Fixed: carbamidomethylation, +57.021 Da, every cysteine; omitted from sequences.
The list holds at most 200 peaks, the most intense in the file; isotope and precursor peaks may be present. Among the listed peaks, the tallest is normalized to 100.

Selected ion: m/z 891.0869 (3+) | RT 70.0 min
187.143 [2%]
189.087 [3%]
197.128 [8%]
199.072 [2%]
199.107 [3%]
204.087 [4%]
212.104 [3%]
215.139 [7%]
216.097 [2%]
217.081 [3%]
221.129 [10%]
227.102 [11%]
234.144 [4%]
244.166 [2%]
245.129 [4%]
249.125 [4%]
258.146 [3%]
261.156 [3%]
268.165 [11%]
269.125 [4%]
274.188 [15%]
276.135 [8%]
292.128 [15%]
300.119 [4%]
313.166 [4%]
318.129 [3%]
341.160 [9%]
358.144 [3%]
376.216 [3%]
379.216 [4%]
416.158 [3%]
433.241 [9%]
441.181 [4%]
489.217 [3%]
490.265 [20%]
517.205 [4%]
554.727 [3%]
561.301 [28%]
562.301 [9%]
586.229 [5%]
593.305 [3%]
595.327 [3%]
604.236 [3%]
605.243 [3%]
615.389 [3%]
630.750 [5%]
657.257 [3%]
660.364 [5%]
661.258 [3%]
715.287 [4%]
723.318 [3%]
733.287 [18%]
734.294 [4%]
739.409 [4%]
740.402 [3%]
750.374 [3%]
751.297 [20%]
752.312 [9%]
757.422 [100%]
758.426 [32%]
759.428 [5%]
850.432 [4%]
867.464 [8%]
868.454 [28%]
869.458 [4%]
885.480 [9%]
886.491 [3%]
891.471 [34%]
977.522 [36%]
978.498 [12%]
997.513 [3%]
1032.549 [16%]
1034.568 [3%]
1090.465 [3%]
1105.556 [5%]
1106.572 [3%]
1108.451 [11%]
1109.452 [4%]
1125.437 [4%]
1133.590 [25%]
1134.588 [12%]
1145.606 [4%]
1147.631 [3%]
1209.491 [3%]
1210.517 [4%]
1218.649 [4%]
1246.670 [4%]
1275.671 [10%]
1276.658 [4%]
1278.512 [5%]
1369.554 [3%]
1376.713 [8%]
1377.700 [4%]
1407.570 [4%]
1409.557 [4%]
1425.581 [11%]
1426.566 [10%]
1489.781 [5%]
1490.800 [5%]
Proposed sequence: YDHTSFPEMTSEITFQPVAGGTQK (prob. 99%)
Mods: none
Chemical formula: C118H175N29O40S
Monoisotopic mass: 2670.2272 Da
Mass error: +4.4 ppm
Bond coverage: 16 of 23
What each peak is:
187.143	int IT-CO
189.087	int TS
197.128	int PV
199.072	int SE-H2O
199.107	int PE-CO
215.139	int IT
216.097	int GGT
217.081	int SE
221.129	int TF-CO
227.102	int PE
245.129	int FP
249.125	int TF
258.146	y2-NH3
268.165	int PVA
276.135	int FQ
300.119	int TSE-H2O
318.129	int TSE
358.144	int PEM
376.216	y3
379.216	y8++
416.158	b3
433.241	y4
490.265	y5
517.205	b4
554.727	b9++
561.301	y6
562.301	y6 iso1
586.229	b5-H2O
604.236	b5
660.364	y7
733.287	b6-H2O
734.294	b6-H2O iso1
739.409	y8-H2O
740.402	y8-NH3
751.297	b6
757.422	y8
758.426	y8 iso1
759.428	y8 iso2
867.464	y9-H2O
868.454	y9-NH3
869.458	y9-NH3 iso1
885.480	y9
1032.549	y10
1108.451	b9
1109.452	b9 iso1
1133.590	y11
1134.588	y11 iso1
1209.491	b10
1246.670	y12
1278.512	b11-H2O
1407.570	b12-H2O
1425.581	b12

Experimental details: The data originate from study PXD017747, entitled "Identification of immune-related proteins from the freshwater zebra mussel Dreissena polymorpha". Organism: Dreissena polymorpha. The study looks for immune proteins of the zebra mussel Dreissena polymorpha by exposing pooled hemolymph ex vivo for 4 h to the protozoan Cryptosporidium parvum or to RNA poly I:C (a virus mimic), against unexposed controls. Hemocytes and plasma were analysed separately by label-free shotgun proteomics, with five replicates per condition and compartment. Enzymatic digestion was performed using trypsin. MS used: Q Exactive HF.